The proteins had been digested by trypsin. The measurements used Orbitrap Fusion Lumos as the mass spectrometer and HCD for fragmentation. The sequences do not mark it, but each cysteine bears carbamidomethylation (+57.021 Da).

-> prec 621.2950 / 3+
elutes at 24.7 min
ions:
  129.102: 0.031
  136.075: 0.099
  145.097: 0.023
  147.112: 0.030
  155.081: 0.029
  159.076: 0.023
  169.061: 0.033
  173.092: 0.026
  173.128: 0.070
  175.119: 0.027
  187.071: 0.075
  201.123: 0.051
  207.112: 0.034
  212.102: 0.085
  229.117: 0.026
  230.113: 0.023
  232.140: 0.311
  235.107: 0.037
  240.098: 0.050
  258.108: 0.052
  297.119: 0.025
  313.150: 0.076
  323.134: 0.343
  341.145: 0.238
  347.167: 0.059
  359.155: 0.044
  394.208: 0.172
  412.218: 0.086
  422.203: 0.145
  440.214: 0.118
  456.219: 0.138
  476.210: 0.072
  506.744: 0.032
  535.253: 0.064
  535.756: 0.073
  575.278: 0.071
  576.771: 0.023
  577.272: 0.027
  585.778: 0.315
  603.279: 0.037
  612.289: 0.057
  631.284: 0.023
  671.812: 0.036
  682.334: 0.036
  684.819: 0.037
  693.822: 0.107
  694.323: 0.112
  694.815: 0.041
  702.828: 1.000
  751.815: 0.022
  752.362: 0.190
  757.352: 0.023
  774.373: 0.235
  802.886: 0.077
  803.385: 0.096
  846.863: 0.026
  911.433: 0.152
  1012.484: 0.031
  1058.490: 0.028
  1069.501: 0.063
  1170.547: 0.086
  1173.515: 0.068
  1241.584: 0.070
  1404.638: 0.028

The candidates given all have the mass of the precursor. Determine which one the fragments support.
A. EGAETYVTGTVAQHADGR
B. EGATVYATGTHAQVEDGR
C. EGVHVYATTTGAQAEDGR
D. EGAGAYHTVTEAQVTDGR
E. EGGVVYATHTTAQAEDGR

The peptide is EGATVYATGTHAQVEDGR (B). b and y ions matched in the spectrum: 6 for A, 22 for B, 7 for C, 7 for D and 6 for E.

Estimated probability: 99%
Marked peaks: 136.075 = immonium Y, 145.097 = int(AT-CO), 155.081 = int(AT-H2O), 159.076 = a2, 169.061 = b2-H2O, 173.092 = int(AT), 173.128 = int(TV-CO), 175.119 = y1, 187.071 = b2, 201.123 = int(TV), 207.112 = int(YA-CO), 229.117 = int(VE), 230.113 = a3, 232.140 = y2, 235.107 = int(YA), 240.098 = b3-H2O, 258.108 = b3, 341.145 = b4-H2O, 347.167 = y3, 359.155 = b4, 440.214 = b5-H2O, 456.219 = y8²⁺, 476.210 = y4, 506.744 = y9²⁺, 535.253 = y10²⁺, 535.756 = y10²⁺ 13C, 575.278 = y5, 576.771 = y11-H2O²⁺, 577.272 = y11-H2O²⁺ 13C, 585.778 = y11²⁺, 603.279 = b6-H2O, 612.289 = y12-H2O²⁺, 702.828 = y13²⁺, 752.362 = y14²⁺, 757.352 = y7-NH3, 774.373 = y7, 802.886 = y15²⁺, 803.385 = y15²⁺ 13C, 911.433 = y8, 1012.484 = y9, 1069.501 = y10, 1170.547 = y11, 1241.584 = y12, 1404.638 = y13